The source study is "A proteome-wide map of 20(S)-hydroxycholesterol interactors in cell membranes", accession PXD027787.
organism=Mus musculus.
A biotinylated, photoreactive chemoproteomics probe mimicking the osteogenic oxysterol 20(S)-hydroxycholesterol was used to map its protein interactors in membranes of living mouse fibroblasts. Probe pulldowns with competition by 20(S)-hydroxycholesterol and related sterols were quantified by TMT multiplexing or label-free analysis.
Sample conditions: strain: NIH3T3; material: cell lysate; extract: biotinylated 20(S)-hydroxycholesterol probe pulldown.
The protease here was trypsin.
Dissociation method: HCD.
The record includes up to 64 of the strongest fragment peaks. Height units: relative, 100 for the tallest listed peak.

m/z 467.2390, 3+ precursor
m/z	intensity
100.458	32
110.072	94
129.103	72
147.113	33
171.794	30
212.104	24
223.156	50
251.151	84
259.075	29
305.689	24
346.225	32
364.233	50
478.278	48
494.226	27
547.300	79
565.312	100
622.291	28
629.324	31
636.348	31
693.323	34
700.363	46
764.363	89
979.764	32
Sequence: HIINSAAAQM[Oxidation]EAK
P(correct): 99%
Not ruled out: nothing close
Chemical formula: C58H98N18O20S | Intensity explained: 84% | Protein: Maestro heat-like repeat-containing protein family member 1 (Mroh1, E0CZ22) | Location: 375-387 | Protein's organism: Mus musculus | Precursor neutral mass: 1398.695 Da | Order not fixed by the main ion series: H1-I2, M10-A12
Peak assignments:
imm. H 110.072
y1-H2O 129.103
y1 147.113
a2 223.156
b2 251.151
b3-H2O 346.225
b3 364.233
b4 478.278
y4 494.226
b5-H2O 547.300
b5 565.312
y5 622.291
y6-CH4SO 629.324
b6 636.348
y6 693.323
y7-CH4SO 700.363
y7 764.363